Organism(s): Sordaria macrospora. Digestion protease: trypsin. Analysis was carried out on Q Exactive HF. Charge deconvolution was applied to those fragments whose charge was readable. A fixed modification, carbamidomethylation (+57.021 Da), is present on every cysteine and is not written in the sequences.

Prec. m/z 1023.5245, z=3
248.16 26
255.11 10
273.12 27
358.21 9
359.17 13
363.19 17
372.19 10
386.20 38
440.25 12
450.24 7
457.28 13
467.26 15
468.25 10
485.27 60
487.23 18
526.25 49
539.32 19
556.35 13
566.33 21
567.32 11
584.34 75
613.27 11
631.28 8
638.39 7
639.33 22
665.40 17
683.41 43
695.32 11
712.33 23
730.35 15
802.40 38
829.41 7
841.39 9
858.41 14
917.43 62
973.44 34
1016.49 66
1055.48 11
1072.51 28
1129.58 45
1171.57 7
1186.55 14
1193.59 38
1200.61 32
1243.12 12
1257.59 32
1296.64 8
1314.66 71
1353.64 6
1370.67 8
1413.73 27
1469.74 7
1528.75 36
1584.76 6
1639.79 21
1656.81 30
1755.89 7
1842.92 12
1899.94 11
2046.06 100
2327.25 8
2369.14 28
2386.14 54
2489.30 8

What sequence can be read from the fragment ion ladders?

Charge 3+ and m/z 1023.5245 put the neutral mass of the precursor at 3067.552 Da.

y ladder, starting at 19.018 for water plus a proton, read from the C-terminus:
y2 248.16: +229.14 = a gap that could be K + T
y3 363.19: +115.03 = D
y4 526.25: +163.06 = Y
y5 639.33: +113.08 = L/I
y6 802.40: +163.07 = Y
y7 917.43: +115.03 = D
y8 1016.49: +99.06 = V
y9 1129.58: +113.09 = L/I
y10 1200.61: +71.03 = A
y11 1314.66: +114.05 = N
y12 1413.73: +99.07 = V
y13 1528.75: +115.02 = D
y14 1656.81: +128.06 = Q
y15 1755.89: +99.08 = V
y16 1842.92: +87.03 = S
y17 1899.94: +57.02 = G
y? 2386.14: +486.20 = a gap that this step does not resolve
How far from the last y ion to MH+? 682.42 = a gap that this step does not resolve

b ions in order from the N-terminus, measured from a proton (1.007):
b? 273.12: +272.11 = a gap that this step does not resolve
b? 386.20: +113.08 = L/I
b? 485.27: +99.07 = V
b? 584.34: +99.07 = V
b? 683.41: +99.07 = V

These singly charged ions give only part of the sequence: (272.11 Da)LVVV(486.20 Da)GSVQDVNALVDYLYD(229.14 Da). Each L may be isoleucine.

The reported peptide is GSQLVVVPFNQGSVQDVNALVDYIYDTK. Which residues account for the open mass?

272.11 Da is GSQ, whose residues add up to 272.112.
486.20 Da is PFNQ, whose residues add up to 486.223.
229.14 Da is TK, whose residues add up to 229.143.
Its calculated mass is 3067.550 Da, and the precursor gives 3067.552.

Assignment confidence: 99%
Peak identities: 248.16: y(2), 363.19: y(3), 526.25: y(4), 639.33: y(5), 802.40: y(6), 917.43: y(7), 1016.49: y(8), 1129.58: y(9), 1200.61: y(10), 1314.66: y(11), 1413.73: y(12), 1528.75: y(13), 1656.81: y(14), 1755.89: y(15), 1842.92: y(16), 1899.94: y(17), 2386.14: y(21), 1193.59: y(21)²⁺, 1243.12: y(22)²⁺, 273.12: b(3), 386.20: b(4), 485.27: b(5), 584.34: b(6), 683.41: b(7), 1639.79: y(14)-NH3, 2369.14: y(21)-NH3, 255.11: b(3)-H2O, 467.26: b(5)-H2O, 468.25: b(5)-NH3, 566.33: b(6)-H2O, 665.40: b(7)-H2O, 358.21: a(4), 457.28: a(5), 556.35: a(6), 359.17: int PFN, 372.19: int QGSV, 487.23: int PFNQ, 631.28: int PFNQGS